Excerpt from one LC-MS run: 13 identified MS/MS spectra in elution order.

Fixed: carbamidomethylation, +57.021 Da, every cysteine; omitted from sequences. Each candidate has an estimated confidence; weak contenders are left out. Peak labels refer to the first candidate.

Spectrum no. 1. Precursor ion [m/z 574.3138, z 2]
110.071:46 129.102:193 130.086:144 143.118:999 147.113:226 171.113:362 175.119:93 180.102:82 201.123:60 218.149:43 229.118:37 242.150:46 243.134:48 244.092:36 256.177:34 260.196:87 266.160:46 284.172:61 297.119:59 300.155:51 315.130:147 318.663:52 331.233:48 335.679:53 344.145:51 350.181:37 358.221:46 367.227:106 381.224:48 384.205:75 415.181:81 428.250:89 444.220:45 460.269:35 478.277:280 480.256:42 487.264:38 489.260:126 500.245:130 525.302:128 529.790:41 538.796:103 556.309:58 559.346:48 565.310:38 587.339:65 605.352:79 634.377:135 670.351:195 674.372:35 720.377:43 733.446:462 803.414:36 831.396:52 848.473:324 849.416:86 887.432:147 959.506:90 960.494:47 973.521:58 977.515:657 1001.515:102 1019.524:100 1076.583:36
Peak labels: 143.118 -> a2; 977.515 -> y8; 733.446 -> y6; 171.113 -> b2; 848.473 -> y7; 478.277 -> y4; 147.113 -> y1; 670.351 -> b6; 129.102 -> y1-H2O; 130.086 -> y1-NH3; 634.377 -> y5; 500.245 -> EDVR internal; 489.260 -> y8(2+); 367.227 -> y6(2+); 538.796 -> y9(2+); 1001.515 -> b9; 959.506 -> y8-H2O; 415.181 -> b4; 384.205 -> b7(2+); 284.172 -> y2; 201.123 -> VE-CO internal; 973.521 -> a9; 335.679 -> b6(2+); 344.145 -> VED internal; 300.155 -> b3; 381.224 -> y3; 960.494 -> y8-NH3; 110.071 -> imm H; 266.160 -> y2-H2O; 480.256 -> y8-H2O(2+); 529.790 -> y9-H2O(2+); 565.310 -> precursor-H2O(2+); 229.118 -> VE internal; 1076.583 -> y9; 460.269 -> y4-H2O; 256.177 -> VR internal
Proposed peptide: AVEDVRPPHK 99%
Protein: Mitogen-activated protein kinase kinase kinase kinase 4 (MAP4K4, O95819)
Protein positions: 751-760
Observed mass: 1146.613 Da

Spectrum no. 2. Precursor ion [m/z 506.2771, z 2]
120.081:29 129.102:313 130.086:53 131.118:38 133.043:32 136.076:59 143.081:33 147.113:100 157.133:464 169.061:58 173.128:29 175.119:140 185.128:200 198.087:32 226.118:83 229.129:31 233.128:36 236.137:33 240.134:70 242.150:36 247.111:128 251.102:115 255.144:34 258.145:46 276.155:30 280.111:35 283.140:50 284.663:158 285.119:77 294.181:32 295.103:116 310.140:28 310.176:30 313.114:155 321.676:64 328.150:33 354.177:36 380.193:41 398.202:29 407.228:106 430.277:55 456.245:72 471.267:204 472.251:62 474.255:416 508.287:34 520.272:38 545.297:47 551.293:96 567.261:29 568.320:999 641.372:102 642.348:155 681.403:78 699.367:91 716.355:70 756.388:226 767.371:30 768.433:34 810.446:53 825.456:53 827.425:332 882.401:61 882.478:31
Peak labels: 157.133 -> a2; 474.255 -> y4; 827.425 -> y9; 129.102 -> y1-H2O; 756.388 -> y8; 185.128 -> b2; 642.348 -> y6; 147.113 -> y1; 699.367 -> y7; 226.118 -> GPA internal; 456.245 -> y4-H2O; 321.676 -> y6(2+); 130.086 -> y1-NH3; 283.140 -> AGGP internal; 545.297 -> y5; 258.145 -> y2-H2O; 242.150 -> LAG internal; 328.150 -> PTE internal; 276.155 -> y2; 310.140 -> PTE-H2O internal
Proposed peptide: ALAGGPAPTEK 99%
Protein: NUT family member 1 (NUTM1, Q86Y26)
Protein positions: 1076-1086
Observed mass: 1010.540 Da

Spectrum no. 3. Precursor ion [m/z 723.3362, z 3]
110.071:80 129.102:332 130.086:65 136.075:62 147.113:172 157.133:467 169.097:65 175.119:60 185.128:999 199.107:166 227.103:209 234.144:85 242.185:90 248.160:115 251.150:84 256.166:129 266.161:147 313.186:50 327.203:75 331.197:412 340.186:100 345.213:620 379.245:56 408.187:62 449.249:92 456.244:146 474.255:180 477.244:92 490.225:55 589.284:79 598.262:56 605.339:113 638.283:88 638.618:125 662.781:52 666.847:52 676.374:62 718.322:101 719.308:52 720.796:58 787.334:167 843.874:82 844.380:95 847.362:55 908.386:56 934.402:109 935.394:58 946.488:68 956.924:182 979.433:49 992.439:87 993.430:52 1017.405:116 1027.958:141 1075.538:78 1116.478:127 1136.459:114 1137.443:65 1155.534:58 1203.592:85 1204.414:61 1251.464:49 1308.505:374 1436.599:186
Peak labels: 185.128 -> b2; 345.213 -> y3; 157.133 -> a2; 1308.505 -> y12; 129.102 -> y1-H2O; 227.103 -> PE internal; 1436.599 -> y13; 956.924 -> y17(2+); 474.255 -> y4; 147.113 -> y1; 787.334 -> y14(2+); 199.107 -> PT internal; 266.161 -> HK internal; 456.244 -> y4-H2O; 1027.958 -> y19(2+); 256.166 -> b3; 638.618 -> y17(3+) isotope; 248.160 -> y2; 1136.459 -> y10; 605.339 -> PELHK internal; 934.402 -> y8; 718.322 -> y6; 340.186 -> PEL internal; 844.380 -> y15(2+) isotope; 477.244 -> PELH internal; 638.283 -> y17(3+); 992.439 -> y18(2+); 251.150 -> LH internal; 843.874 -> y15(2+); 110.071 -> imm H; 589.284 -> y5; 327.203 -> y3-H2O; 130.086 -> y1-NH3; 169.097 -> AP internal; 379.245 -> LHK internal; 908.386 -> y16(2+); 847.362 -> y7
Proposed peptide: IAAPELHKGDSDSEEDEPTK 99%
Protein: Proline-rich protein PRCC (PRCC, Q92733)
Protein positions: 147-166
Observed mass: 2166.987 Da

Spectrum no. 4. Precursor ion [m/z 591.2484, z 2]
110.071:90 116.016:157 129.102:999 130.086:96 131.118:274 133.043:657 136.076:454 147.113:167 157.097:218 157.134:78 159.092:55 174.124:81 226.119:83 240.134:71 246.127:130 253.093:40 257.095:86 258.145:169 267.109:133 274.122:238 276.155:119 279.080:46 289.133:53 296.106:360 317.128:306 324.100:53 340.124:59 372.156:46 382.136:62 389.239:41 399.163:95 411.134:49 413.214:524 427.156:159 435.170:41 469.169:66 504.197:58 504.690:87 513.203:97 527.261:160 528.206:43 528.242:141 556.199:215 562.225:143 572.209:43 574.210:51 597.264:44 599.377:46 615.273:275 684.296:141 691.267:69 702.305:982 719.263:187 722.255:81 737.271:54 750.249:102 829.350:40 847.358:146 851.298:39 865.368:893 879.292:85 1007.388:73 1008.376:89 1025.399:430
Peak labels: 129.102 -> a1; 702.305 -> y6; 865.368 -> y7; 133.043 -> imm C(cam); 413.214 -> y3; 136.076 -> imm Y; 1025.399 -> y8; 296.106 -> CY-CO internal; 317.128 -> b2; 615.273 -> y5; 157.097 -> b1; 258.145 -> y2-H2O; 147.113 -> y1; 427.156 -> SSDH internal; 847.358 -> y7-H2O; 684.296 -> y6-H2O; 528.242 -> y4; 267.109 -> HE internal; 276.155 -> y2; 513.203 -> y8(2+); 130.086 -> y1-NH3; 110.071 -> imm H; 1008.376 -> y8-NH3; 504.690 -> y8-NH3(2+); 1007.388 -> y8-H2O; 469.169 -> SDHE internal; 382.136 -> DHE internal; 340.124 -> SDH internal; 504.197 -> y8-H2O(2+); 324.100 -> CY internal; 289.133 -> a2; 411.134 -> CYS internal; 597.264 -> y5-H2O; 253.093 -> DH internal
Proposed peptide: (carb)-LCYSSDHEK 99%
Protein: Glutathione S-transferase Mu 3 (GSTM3, P21266)
Protein positions: 118-126
Observed mass: 1180.482 Da

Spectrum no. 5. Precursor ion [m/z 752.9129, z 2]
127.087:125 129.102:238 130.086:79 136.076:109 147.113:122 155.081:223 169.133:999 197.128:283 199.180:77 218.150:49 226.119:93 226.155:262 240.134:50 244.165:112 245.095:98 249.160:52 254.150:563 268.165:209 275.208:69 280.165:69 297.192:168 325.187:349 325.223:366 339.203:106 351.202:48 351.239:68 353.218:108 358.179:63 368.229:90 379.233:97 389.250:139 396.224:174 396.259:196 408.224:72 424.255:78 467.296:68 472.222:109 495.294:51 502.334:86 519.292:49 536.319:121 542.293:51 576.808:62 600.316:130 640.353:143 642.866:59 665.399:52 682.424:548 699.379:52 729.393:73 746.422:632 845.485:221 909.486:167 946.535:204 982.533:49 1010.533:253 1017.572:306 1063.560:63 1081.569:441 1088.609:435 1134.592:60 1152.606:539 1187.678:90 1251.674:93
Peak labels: 746.422 -> y6; 254.150 -> b3; 682.424 -> y6-CH4SO; 1152.606 -> y10; 1081.569 -> y9; 1088.609 -> y10-CH4SO; 325.223 -> a4; 325.187 -> GPVA internal; 1017.572 -> y9-CH4SO; 226.155 -> a3; 1010.533 -> y8; 129.102 -> a2; 845.485 -> y7-CH4SO; 268.165 -> PVA internal; 946.535 -> y8-CH4SO; 396.259 -> a5; 909.486 -> y7; 389.250 -> y3; 600.316 -> PM(ox)LNK internal; 147.113 -> y1; 136.076 -> imm Y; 472.222 -> PM(ox)LN internal; 353.218 -> b4; 339.203 -> PVAA internal; 1251.674 -> y11; 1187.678 -> y11-CH4SO; 502.334 -> y4; 130.086 -> y1-NH3; 424.255 -> b5; 729.393 -> y6-NH3; 275.208 -> y2; 467.296 -> a6; 358.179 -> PM(ox)L internal; 1063.560 -> y9-H2O; 576.808 -> y10(2+); 1134.592 -> y10-H2O; 495.294 -> b6
Proposed peptide: VGPVAATYPM(ox)LNKK 99%
Protein: Inositol-3-phosphate synthase 1 (ISYNA1, Q9NPH2)
Protein positions: 518-531
Observed mass: 1503.811 Da

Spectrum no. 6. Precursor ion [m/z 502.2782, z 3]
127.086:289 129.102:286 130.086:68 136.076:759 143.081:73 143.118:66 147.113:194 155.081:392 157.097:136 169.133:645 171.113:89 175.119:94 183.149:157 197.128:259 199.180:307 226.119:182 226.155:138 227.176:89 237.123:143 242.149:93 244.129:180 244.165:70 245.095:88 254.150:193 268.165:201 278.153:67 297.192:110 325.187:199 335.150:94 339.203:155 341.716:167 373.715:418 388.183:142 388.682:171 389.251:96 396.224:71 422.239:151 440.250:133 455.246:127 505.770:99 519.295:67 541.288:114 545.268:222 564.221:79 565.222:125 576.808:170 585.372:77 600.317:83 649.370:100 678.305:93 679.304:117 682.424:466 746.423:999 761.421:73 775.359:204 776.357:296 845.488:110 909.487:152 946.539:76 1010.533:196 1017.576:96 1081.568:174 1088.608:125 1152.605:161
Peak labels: 746.423 -> y6; 136.076 -> imm Y; 169.133 -> PV-CO internal; 682.424 -> y6-CH4SO; 373.715 -> y6(2+); 155.081 -> GP internal; 127.086 -> GP-CO internal; 129.102 -> a2; 197.128 -> PV internal; 268.165 -> PVA internal; 325.187 -> y5(2+); 1010.533 -> y8; 147.113 -> y1; 254.150 -> b3; 226.119 -> AAT-H2O internal; 244.129 -> AAT internal; 1081.568 -> y9; 576.808 -> y10(2+); 341.716 -> y6-CH4SO(2+); 1152.605 -> y10; 339.203 -> PVAA internal; 909.487 -> y7; 226.155 -> a3; 157.097 -> b2; 440.250 -> PVAAT internal; 455.246 -> y7(2+); 1088.608 -> y10-CH4SO; 541.288 -> y9(2+); 845.488 -> y7-CH4SO; 649.370 -> y5; 505.770 -> y8(2+); 1017.576 -> y9-CH4SO; 389.251 -> y3; 242.149 -> VAA internal; 171.113 -> VA internal; 245.095 -> PM(ox) internal; 600.317 -> PM(ox)LNK internal; 585.372 -> y5-CH4SO; 946.539 -> y8-CH4SO; 143.081 -> AA internal; 130.086 -> y1-NH3; 143.118 -> VA-CO internal
Proposed peptide: VGPVAATYPM(ox)LNKK 99%
Protein: Inositol-3-phosphate synthase 1 (ISYNA1, Q9NPH2)
Protein positions: 518-531
Observed mass: 1503.813 Da

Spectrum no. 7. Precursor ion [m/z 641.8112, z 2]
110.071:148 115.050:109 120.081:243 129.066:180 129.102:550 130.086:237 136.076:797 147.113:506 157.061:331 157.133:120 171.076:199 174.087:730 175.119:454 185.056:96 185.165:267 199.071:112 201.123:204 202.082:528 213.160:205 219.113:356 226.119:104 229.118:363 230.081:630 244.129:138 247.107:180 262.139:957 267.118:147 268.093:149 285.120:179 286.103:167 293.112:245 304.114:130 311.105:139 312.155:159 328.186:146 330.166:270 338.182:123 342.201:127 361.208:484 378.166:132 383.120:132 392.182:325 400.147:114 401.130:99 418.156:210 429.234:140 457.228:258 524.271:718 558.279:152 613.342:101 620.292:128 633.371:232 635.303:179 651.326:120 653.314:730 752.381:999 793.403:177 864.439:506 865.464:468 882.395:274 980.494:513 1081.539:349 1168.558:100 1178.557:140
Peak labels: 752.381 -> y6; 262.139 -> y2; 136.076 -> imm Y; 174.087 -> a2; 653.314 -> y5; 524.271 -> y4; 129.102 -> y1-H2O; 202.082 -> b2; 980.494 -> y8; 147.113 -> y1; 361.208 -> y3; 865.464 -> y7; 229.118 -> DL internal; 1081.539 -> y9; 392.182 -> VEY internal; 330.166 -> TDL internal; 185.165 -> LV-CO internal; 457.228 -> DLVE internal; 293.112 -> EY internal; 130.086 -> y1-NH3; 418.156 -> b4; 213.160 -> LV internal; 201.123 -> DL-CO internal; 635.303 -> y5-H2O; 285.120 -> b3-H2O; 286.103 -> b3-NH3; 312.155 -> TDL-H2O internal; 328.186 -> DLV internal; 429.234 -> TDLV internal; 244.129 -> y2-H2O; 378.166 -> YVD internal; 304.114 -> STD internal; 342.201 -> LVE internal; 400.147 -> b4-H2O; 401.130 -> b4-NH3; 185.056 -> b2-NH3
Proposed peptide: NSTDLVEYVDK 99%
Protein: Protein FAM81B (FAM81B, Q96LP2)
Protein positions: 88-98
Observed mass: 1281.608 Da

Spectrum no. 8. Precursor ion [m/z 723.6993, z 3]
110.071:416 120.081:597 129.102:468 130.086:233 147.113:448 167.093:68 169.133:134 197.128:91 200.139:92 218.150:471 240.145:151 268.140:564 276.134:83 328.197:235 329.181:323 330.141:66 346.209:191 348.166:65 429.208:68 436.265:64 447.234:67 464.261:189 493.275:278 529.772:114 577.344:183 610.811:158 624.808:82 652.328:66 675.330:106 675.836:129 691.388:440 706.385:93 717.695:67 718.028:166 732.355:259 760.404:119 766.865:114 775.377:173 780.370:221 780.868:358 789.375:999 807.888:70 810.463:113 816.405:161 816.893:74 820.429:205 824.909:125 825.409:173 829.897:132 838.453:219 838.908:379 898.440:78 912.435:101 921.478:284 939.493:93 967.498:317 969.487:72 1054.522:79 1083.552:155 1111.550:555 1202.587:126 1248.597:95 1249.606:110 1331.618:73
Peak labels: 789.375 -> b14(2+); 120.081 -> imm F; 268.140 -> b2; 1111.550 -> b10; 218.150 -> y2; 129.102 -> y1-H2O; 147.113 -> y1; 691.388 -> b6; 110.071 -> imm H; 838.908 -> b15(2+); 780.868 -> b14-NH3(2+); 329.181 -> y3-NH3; 967.498 -> b8; 921.478 -> y8; 493.275 -> y4; 732.355 -> b13(2+); 328.197 -> y3-H2O; 130.086 -> y1-NH3; 780.370 -> b14-H2O(2+); 838.453 -> b7; 820.429 -> y7; 346.209 -> y3; 464.261 -> b4; 577.344 -> b5; 718.028 -> precursor-NH3(3+); 1083.552 -> a10; 240.145 -> a2; 169.133 -> PV-CO internal; 829.897 -> b15-H2O(2+); 675.836 -> b12(2+) isotope; 1202.587 -> y11; 529.772 -> y9(2+); 810.463 -> a7; 1249.606 -> b11 isotope; 675.330 -> b12(2+); 912.435 -> b16(2+); 1248.597 -> b11; 706.385 -> y6; 200.139 -> y2-H2O; 197.128 -> PV internal; 276.134 -> FQ internal; 624.808 -> b11(2+); 1054.522 -> b9; 1331.618 -> y12; 429.208 -> TNNV internal; 717.695 -> precursor-H2O(3+); 447.234 -> b4-NH3; 330.141 -> TNN internal; 348.166 -> b3-NH3; 436.265 -> a4
Proposed peptide: (pyro)-QRPVLNFESGHTNNVFQAK 99%
Protein: DDB1- and CUL4-associated factor 8-like protein 2 (DCAF8L2, P0C7V8)
Protein positions: 260-278
Observed mass: 2168.076 Da

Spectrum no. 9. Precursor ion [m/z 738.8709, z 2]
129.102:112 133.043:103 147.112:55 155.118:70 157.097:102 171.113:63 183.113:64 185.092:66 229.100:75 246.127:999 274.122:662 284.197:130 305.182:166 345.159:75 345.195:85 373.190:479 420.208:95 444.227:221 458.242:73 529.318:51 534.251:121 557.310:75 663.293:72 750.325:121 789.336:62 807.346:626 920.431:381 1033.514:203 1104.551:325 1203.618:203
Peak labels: 246.127 -> a2; 274.122 -> b2; 807.346 -> y8; 373.190 -> b3; 920.431 -> y9; 1104.551 -> y11; 444.227 -> b4; 1033.514 -> y10; 1203.618 -> y12; 305.182 -> y3; 284.197 -> LVA internal; 534.251 -> y5; 750.325 -> y7; 129.102 -> y1-H2O; 133.043 -> a1; 420.208 -> y4; 345.195 -> a3; 557.310 -> b5; 663.293 -> y6; 171.113 -> VA internal; 789.336 -> y8-H2O; 147.112 -> y1; 529.318 -> a5
Proposed peptide: CLVALLGSENDGTK 99%
Protein: Armadillo repeat-containing protein 3 (ARMC3, Q5W041)
Protein positions: 320-333
Observed mass: 1475.727 Da

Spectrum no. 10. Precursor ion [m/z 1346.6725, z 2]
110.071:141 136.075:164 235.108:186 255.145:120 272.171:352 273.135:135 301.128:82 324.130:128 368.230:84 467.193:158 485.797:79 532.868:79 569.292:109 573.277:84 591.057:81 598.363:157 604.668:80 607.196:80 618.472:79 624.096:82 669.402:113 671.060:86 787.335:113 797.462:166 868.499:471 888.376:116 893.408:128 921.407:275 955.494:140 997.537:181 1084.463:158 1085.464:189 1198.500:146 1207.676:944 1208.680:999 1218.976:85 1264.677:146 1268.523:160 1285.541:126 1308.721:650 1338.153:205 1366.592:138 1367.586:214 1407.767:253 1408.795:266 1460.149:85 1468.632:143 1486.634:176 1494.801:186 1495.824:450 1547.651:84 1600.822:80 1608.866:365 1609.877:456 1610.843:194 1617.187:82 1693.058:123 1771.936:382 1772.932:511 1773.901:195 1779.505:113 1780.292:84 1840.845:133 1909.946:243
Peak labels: 1208.680 -> y13 isotope; 1207.676 -> y13; 1308.721 -> y14; 1772.932 -> y18 isotope; 868.499 -> y10; 1609.877 -> y17 isotope; 1771.936 -> y18; 1608.866 -> y17; 272.171 -> y2; 921.407 -> b8; 1367.586 -> b12-NH3; 1338.153 -> precursor-NH3(2+); 1085.464 -> b9 isotope; 1494.801 -> y16; 235.108 -> b2; 997.537 -> y11; 797.462 -> y9; 136.075 -> imm Y; 1268.523 -> b11-NH3; 1084.463 -> b9; 467.193 -> b4-H2O; 598.363 -> y6; 1198.500 -> b10; 1468.632 -> b13-NH3; 110.071 -> imm H; 1366.592 -> b12-H2O; 273.135 -> HY-CO internal; 893.408 -> a8; 324.130 -> GEH internal; 1285.541 -> b11; 255.145 -> y2-NH3; 669.402 -> y7; 368.230 -> y3-NH3; 301.128 -> HY internal
Proposed peptide: YAYSLGEHYNSVTPLEAGAAGGVLPR 99%
Protein: OTU domain-containing protein 6A (OTUD6A, Q7L8S5)
Protein positions: 261-286
Observed mass: 2691.330 Da

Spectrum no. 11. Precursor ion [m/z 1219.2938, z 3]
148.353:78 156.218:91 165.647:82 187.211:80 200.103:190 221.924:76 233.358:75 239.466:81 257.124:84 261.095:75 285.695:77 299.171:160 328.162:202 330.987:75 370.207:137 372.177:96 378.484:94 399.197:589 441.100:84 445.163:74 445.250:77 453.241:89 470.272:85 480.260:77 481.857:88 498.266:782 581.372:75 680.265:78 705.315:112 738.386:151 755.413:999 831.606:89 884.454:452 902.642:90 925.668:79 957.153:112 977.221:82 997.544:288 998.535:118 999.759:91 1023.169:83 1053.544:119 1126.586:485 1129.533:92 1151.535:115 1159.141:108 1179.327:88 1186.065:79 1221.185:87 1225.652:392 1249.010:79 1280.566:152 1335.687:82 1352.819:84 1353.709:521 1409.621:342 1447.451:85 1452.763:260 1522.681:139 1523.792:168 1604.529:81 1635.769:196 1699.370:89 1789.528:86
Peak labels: 755.413 -> y7; 498.266 -> b5; 399.197 -> b4; 1353.709 -> y12; 1126.586 -> y10; 884.454 -> y8; 1225.652 -> y11; 997.544 -> y9; 1452.763 -> y13; 328.162 -> b3; 200.103 -> b2; 1523.792 -> y14; 299.171 -> QAV internal; 738.386 -> y7-NH3; 1151.535 -> b12; 372.177 -> LEE internal; 470.272 -> a5; 257.124 -> QQ internal; 1335.687 -> y12-H2O; 445.250 -> y4; 480.260 -> b5-H2O
Proposed peptide: AQQAVPGPGPM(ox)TPESALEELLAVQVELEPVNAQAR 90%
Observed mass: 3654.860 Da

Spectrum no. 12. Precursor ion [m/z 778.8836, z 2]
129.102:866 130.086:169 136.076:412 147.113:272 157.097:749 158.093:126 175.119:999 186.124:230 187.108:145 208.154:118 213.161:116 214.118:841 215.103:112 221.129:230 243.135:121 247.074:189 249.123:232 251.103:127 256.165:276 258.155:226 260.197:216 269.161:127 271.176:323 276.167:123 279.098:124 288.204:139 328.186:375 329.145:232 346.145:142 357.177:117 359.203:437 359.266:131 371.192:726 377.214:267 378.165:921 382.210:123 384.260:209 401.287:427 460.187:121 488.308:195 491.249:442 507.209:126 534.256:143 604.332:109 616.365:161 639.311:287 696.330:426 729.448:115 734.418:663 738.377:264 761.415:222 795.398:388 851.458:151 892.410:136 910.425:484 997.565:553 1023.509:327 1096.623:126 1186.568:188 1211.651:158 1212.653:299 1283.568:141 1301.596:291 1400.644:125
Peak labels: 175.119 -> y1; 378.165 -> VDY internal; 129.102 -> a1; 157.097 -> b1; 371.192 -> b3; 910.425 -> y8; 491.249 -> VDYL internal; 359.203 -> y3-H2O; 696.330 -> y6; 136.076 -> imm Y; 795.398 -> y7; 328.186 -> LDV internal; 1023.509 -> y9; 1301.596 -> y11; 639.311 -> y5; 256.165 -> b2; 377.214 -> y3; 258.155 -> y2-H2O; 1186.568 -> y10; 187.108 -> VD-CO internal; 534.256 -> b4; 892.410 -> y8-H2O; 251.103 -> DY-CO internal; 507.209 -> DYLD internal; 158.093 -> y1-NH3; 279.098 -> DY internal; 276.167 -> y2; 215.103 -> VD internal
Proposed peptide: (carb)-LVDYLDVGFDTTR 99%
Protein: Collagen alpha-3(VI) chain (COL6A3, P12111)
Protein positions: 1258-1270
Observed mass: 1555.753 Da

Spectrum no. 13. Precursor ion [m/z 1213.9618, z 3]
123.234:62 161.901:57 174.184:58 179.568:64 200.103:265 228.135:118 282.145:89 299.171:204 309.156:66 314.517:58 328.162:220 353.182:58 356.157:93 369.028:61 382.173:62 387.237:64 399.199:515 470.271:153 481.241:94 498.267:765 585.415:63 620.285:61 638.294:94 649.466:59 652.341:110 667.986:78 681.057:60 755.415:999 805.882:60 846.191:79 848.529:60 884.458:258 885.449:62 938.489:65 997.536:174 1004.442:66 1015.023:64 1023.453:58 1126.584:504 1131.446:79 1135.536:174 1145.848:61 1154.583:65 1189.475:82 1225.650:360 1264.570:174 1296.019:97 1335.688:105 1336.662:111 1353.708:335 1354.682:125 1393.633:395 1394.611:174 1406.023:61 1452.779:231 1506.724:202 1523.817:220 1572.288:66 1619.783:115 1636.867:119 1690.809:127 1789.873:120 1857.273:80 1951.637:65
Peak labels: 755.415 -> y7; 498.267 -> b5; 399.199 -> b4; 1126.584 -> y10; 1225.650 -> y11; 1353.708 -> y12; 200.103 -> b2; 884.458 -> y8; 1452.779 -> y13; 328.162 -> b3; 1523.817 -> y14; 299.171 -> QAV internal; 997.536 -> y9; 470.271 -> a5; 228.135 -> VQ internal; 652.341 -> b7; 481.241 -> b5-NH3; 309.156 -> PGPG internal; 885.449 -> b10-H2O; 382.173 -> b4-NH3
Proposed peptide: AQQAVPGPGPMTPESALEELLAVQVELEPVNAQAR 90%
Observed mass: 3638.864 Da

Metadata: The biological material was derived from Homo sapiens. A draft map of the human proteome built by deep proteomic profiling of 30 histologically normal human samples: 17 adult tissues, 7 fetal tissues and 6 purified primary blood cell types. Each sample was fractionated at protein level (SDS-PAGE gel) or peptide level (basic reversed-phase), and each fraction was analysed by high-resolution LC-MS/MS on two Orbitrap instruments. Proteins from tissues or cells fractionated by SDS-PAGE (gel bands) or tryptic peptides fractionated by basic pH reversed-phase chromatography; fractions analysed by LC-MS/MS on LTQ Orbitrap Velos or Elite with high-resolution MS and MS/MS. Sample conditions: clinical group: histologically normal; time: adult; material: testis; extract: basic reversed-phase peptide fractionation; method: basic reversed-phase fractionation, LTQ Orbitrap Elite; fraction: 18. The protease used was trypsin. Fragmentation | HCD.